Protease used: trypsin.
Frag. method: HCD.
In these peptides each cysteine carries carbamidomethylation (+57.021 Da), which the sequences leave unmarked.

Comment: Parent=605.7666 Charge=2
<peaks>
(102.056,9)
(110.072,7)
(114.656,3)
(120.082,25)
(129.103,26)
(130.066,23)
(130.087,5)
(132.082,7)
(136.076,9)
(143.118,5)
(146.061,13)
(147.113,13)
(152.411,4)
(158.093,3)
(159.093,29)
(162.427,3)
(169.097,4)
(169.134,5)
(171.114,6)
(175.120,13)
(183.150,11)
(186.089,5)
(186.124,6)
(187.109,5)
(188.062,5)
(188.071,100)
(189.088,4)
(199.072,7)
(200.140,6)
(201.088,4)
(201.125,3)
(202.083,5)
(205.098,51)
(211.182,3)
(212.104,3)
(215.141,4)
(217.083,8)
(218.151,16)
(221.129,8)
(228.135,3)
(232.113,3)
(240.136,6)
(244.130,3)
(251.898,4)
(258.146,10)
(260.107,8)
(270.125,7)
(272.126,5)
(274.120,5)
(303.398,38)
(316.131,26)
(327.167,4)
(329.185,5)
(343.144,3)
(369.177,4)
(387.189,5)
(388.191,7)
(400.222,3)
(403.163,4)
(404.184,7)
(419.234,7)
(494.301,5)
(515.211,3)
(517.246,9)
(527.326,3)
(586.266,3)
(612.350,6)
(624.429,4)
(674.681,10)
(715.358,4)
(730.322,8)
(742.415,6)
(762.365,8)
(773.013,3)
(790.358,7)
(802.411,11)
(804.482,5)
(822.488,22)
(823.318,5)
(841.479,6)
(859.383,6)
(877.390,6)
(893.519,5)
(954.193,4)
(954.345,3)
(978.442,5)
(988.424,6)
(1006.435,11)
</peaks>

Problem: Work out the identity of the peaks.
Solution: y1 +W at 205.10; b2 +KE at 258.15; b4 +CV at 517.25; b6 +SW at 790.36; b7 +S at 877.39; b8 +E at 1006.44; y2-H2O at 316.13; y3-H2O at 403.16; b2-H2O at 240.14; b5-H2O at 586.27; b7-H2O at 859.38; b8-H2O at 988.42; a6 at 762.37; a8 at 978.44; E immonium at 102.06; W immonium at 159.09

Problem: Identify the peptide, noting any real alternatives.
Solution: KECVSWSEW
Assignment confidence: confident, 99%

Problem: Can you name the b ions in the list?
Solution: b2, b4, b6, b7 and b8.

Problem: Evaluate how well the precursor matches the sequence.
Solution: Compared with the calculated m/z (605.7635), the error amounts to +5.1 ppm.

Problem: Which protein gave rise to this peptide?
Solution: FI15224p1 (Peritrophin-15a-RA, G2J5Y0), residues 82 to 90 (shared; other genes: 1).